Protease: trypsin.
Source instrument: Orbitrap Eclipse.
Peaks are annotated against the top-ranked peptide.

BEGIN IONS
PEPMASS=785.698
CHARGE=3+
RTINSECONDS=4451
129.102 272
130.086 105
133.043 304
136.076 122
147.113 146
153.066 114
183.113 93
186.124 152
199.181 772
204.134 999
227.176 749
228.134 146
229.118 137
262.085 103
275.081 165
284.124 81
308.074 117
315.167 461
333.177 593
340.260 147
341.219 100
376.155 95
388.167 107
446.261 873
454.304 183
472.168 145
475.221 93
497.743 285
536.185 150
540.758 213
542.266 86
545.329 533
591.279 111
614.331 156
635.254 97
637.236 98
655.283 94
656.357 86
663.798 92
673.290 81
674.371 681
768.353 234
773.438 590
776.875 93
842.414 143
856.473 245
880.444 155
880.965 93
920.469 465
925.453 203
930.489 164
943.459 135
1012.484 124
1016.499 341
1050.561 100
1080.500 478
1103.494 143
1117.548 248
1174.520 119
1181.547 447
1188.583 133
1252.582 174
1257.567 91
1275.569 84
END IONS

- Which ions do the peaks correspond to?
  y1 at 147.113 | y2 at 204.134 | y3 at 333.177 | y4 at 446.261 | y5 at 545.329 | y6 at 674.371 | y7 at 773.438 | y8 at 920.469 | y9 at 1080.500 | y9++ at 540.758 | y10 at 1181.547 | y10++ at 591.279 | y11 at 1252.582 | b2 at 227.176 | b3 at 340.260 | b4 at 454.304 | b5 at 614.331 | b9 at 842.414 | b10 at 943.459 | b11 at 1103.494 | b12 at 1174.520 | b13 at 1275.569 | y1-H2O at 129.102 | y1-NH3 at 130.086 | y2-H2O at 186.124 | y3-H2O at 315.167 | y6-H2O at 656.357 | y8-CH4SO at 856.473 | y9-CH4SO at 1016.499 | y10-CH4SO at 1117.548 | y11-CH4SO at 1188.583 | b10-H2O at 925.453 | b13-H2O at 1257.567 | a2 at 199.181 | int. LN at 228.134 | int. VE at 229.118 | int. TC(cam) at 262.085 | int. NC(cam) at 275.081 | int. C(cam)M(ox) at 308.074 | int. LLN at 341.219 | int. M(ox)VE at 376.155 | int. LNC(cam) at 388.167 | int. M(ox)VEV at 475.221 | int. C(cam)M(ox)VE at 536.185 | imm(C(cam)) at 133.043

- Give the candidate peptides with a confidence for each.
    ILLNC(cam)GGGGTC(cam)ATC(cam)M(ox)VEVLEGK, confident, 99%

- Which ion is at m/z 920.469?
  m/z 920.469 is labelled y8, which refers to the last 8 residues (MVEVLEGK), charge 1+.

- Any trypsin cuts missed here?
  Zero.